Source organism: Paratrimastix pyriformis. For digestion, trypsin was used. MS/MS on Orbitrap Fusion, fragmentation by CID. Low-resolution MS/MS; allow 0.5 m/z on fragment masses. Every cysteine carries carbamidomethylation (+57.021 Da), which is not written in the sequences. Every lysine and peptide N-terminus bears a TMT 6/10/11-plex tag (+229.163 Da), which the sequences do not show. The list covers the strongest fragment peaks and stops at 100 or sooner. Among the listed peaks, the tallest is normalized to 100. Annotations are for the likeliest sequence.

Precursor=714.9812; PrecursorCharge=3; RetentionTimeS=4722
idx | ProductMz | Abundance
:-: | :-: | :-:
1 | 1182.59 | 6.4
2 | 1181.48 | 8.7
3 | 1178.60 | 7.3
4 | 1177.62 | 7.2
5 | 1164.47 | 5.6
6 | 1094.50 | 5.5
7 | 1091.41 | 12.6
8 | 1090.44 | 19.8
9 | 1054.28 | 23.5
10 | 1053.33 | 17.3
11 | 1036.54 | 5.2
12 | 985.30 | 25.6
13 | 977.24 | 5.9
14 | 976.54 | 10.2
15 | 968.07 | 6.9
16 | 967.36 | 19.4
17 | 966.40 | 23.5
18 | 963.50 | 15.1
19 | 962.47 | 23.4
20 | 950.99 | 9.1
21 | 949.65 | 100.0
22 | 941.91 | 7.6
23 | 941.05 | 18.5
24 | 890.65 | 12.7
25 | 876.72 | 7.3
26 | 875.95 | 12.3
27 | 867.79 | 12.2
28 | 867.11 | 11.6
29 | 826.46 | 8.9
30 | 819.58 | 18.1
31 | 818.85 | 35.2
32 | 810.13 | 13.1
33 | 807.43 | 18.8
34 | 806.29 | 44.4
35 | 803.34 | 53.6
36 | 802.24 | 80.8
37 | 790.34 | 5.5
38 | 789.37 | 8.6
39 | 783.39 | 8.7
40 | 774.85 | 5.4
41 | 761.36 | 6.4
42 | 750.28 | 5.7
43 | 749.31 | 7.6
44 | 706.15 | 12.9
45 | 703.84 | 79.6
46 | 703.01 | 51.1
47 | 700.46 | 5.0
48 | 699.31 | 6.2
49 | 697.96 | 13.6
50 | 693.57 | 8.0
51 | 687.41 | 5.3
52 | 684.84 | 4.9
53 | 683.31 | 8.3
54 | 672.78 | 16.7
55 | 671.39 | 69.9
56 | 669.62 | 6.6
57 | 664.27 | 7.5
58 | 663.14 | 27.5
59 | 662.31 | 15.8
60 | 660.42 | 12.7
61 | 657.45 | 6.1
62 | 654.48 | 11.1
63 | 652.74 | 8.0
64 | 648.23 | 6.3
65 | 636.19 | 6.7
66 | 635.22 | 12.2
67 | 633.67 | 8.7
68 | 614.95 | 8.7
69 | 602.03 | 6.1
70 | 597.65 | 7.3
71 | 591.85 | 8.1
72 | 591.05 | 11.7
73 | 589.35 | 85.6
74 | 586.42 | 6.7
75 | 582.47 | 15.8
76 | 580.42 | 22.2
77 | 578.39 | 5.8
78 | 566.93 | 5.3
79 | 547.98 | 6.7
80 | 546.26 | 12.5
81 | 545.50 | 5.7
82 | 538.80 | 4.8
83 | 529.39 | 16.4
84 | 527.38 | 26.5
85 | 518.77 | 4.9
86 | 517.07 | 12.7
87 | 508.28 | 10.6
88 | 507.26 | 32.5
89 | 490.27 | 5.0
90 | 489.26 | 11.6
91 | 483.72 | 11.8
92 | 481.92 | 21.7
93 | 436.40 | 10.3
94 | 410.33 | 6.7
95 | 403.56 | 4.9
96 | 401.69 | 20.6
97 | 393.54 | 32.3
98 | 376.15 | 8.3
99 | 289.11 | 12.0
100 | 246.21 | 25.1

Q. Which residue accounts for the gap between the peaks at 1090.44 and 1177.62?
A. Taking the difference yields 87.18, in agreement with serine (S), residue mass 87.03.

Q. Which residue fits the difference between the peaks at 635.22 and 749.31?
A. The separation is 114.09, consistent with asparagine (N) at residue mass 114.04.

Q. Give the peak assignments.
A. 246.21 is y(2) +AR; 507.26 is y(4) +NF; 635.22 is y(5) +Q; 749.31 is y(6) +N; 806.29 is y(7) +G; 966.40 is y(8) +C; 483.72 is y(8)++; 1053.33 is y(9) +S; 527.38 is y(9)++; 1181.48 is y(10) +Q; 671.39 is y(11)++ +C; 517.07 is b(3) +DGD; 802.24 is b(5) +WV; 962.47 is b(6) +C; 1090.44 is b(7) +Q; 1177.62 is b(8) +S; 589.35 is b(8)++; 697.96 is b(10)++ +CG; 818.85 is b(12)++ +NQ; 875.95 is b(13)++ +N; 949.65 is b(14)++ +F; 376.15 is y(3)-NH3; 789.37 is y(7)-NH3; 580.42 is b(8)-H2O++; 660.42 is b(9)-H2O++; 489.26 is a(3) or y(4)-H2O; 508.28 is y(4) isotope; 636.19 is y(5) isotope; 790.34 is y(7)-NH3 isotope; 803.34 is b(5) isotope; 807.43 is y(7) isotope; 963.50 is b(6) isotope; 1091.41 is b(7) isotope; 1182.59 is y(10) isotope

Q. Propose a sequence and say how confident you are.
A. DGDWVCQSCGNQNFAR (99%)

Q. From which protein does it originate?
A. RanBP2-type domain-containing protein (PAPYR_1846, A0ABQ8URF5), residues 168 to 183.

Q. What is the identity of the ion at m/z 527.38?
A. Identity of m/z 527.38: y(9)++ - the last 9 residues (SCGNQNFAR), charge 2+.

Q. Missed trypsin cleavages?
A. None present.